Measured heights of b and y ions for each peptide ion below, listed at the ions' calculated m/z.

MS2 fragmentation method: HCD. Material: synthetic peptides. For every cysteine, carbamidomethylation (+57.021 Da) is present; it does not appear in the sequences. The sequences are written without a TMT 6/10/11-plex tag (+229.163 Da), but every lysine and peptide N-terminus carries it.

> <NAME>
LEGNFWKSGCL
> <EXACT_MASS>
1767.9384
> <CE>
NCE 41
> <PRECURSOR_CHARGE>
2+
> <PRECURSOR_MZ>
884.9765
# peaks
132.102 (20) = y1
292.133 (70) = y2
343.254 (1000) = b1
472.297 (800) = b2
529.318 (290) = b3
643.361 (910) = b4
667.387 (170) = b7++
710.903 (40) = b8++
739.414 (40) = b9++
790.430 (590) = b5
793.444 (410) = y5
976.509 (220) = b6
979.523 (180) = y6
1126.592 (70) = y7
1240.635 (20) = y8
1297.656 (60) = y9
1426.699 (50) = y10
//

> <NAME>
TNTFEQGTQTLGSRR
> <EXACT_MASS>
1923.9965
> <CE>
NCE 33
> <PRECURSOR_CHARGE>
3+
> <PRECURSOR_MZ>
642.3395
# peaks
175.119 (630) = y1
238.140 (50) = y4++
294.682 (70) = y5++
331.220 (170) = y2
345.206 (90) = y6++
409.236 (70) = y7++
445.261 (310) = b2
459.759 (70) = y8++
475.274 (130) = y4
488.270 (80) = y9++
546.308 (1000) = b3
552.299 (210) = y10++
588.358 (90) = y5
616.821 (40) = y11++
689.405 (110) = y6
690.355 (40) = y12++
693.377 (600) = b4
740.879 (50) = y13++
797.899 (80) = y14++
817.464 (50) = y7
822.419 (750) = b5
875.950 (170) = b14++
950.478 (210) = b6
975.533 (70) = y9
1007.500 (150) = b7
1108.547 (90) = b8
1337.653 (30) = b10
//

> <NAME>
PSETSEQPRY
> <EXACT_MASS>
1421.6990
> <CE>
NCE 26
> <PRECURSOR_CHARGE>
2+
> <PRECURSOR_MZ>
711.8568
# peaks
414.255 (60) = b2
435.235 (120) = y3
543.298 (260) = b3
563.294 (530) = y4
621.320 (470) = b9++
644.345 (90) = b4
692.336 (60) = y5
731.377 (100) = b5
779.368 (80) = y6
860.420 (910) = b6
880.416 (350) = y7
988.478 (1000) = b7
1009.458 (120) = y8
1096.491 (120) = y9
//

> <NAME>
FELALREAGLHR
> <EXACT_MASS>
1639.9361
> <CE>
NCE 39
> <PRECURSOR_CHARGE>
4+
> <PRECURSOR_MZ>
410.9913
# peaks
156.593 (210) = y2++
175.119 (670) = y1
213.135 (40) = y3++
241.645 (40) = y4++
312.178 (480) = y2
377.239 (770) = b1
419.736 (70) = y7++
425.262 (90) = y3
476.278 (340) = y8++
480.297 (120) = b6++
482.283 (170) = y4
506.281 (1000) = b2
511.796 (760) = y9++
544.819 (100) = b7++
553.320 (110) = y5
568.338 (140) = y10++
580.337 (80) = b8++
608.848 (240) = b9++
619.365 (150) = b3
632.860 (40) = y11++
682.363 (120) = y6
690.402 (100) = b4
803.486 (30) = b5
//

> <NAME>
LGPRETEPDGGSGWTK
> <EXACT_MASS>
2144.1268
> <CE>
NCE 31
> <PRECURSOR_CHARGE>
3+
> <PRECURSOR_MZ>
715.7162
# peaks
327.218 (27) = b4++
332.205 (14) = y3++
343.254 (82) = b1
376.276 (164) = y1
391.740 (41) = b5++
400.276 (27) = b2
442.264 (41) = b6++
477.323 (288) = y2
506.785 (384) = b7++
555.311 (41) = b8++
567.293 (137) = y9++
612.825 (1000) = b9++
641.335 (55) = b10++
663.403 (82) = y3
669.846 (82) = b11++
713.362 (96) = b12++
720.424 (123) = y4
741.873 (123) = b13++
807.456 (68) = y5
834.913 (82) = b14++
864.478 (55) = y6
873.436 (27) = y14++
885.436 (55) = b15++
901.947 (123) = y15++
921.499 (479) = y7
1012.562 (82) = b7
1036.526 (27) = y8
1133.579 (192) = y9
1224.642 (55) = b9
1338.685 (14) = b11
1482.739 (27) = b13
//

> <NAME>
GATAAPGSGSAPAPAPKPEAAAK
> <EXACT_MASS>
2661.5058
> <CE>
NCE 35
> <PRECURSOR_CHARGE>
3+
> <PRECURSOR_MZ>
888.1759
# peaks
287.192 (50) = b1
358.229 (100) = b2
376.276 (120) = y1
447.313 (90) = y2
459.276 (180) = b3
518.350 (70) = y3
530.314 (470) = b4
586.874 (30) = y7++
589.387 (110) = y4
601.351 (1000) = b5
635.400 (700) = y8++
670.919 (30) = y9++
718.430 (30) = y5
719.445 (480) = y10++
754.964 (40) = y11++
755.425 (60) = b7
803.490 (290) = y12++
815.482 (690) = y6
839.009 (30) = y13++
842.457 (70) = b8
882.525 (40) = y14++
899.478 (70) = b9
911.035 (60) = y15++
924.523 (130) = b17++
954.551 (20) = y16++
983.062 (20) = y17++
986.510 (190) = b10
1031.589 (200) = y18++
1037.570 (20) = b19++
1057.548 (350) = b11
1067.107 (30) = y19++
1073.089 (10) = b20++
1102.626 (10) = y20++
1108.607 (20) = b21++
1144.126 (20) = b22++
1153.149 (10) = y21++
1154.600 (20) = b12
1172.740 (50) = y7
1225.637 (180) = b13
1269.793 (320) = y8
1340.830 (60) = y9
1393.727 (90) = b15
1437.883 (190) = y10
1605.973 (80) = y12
//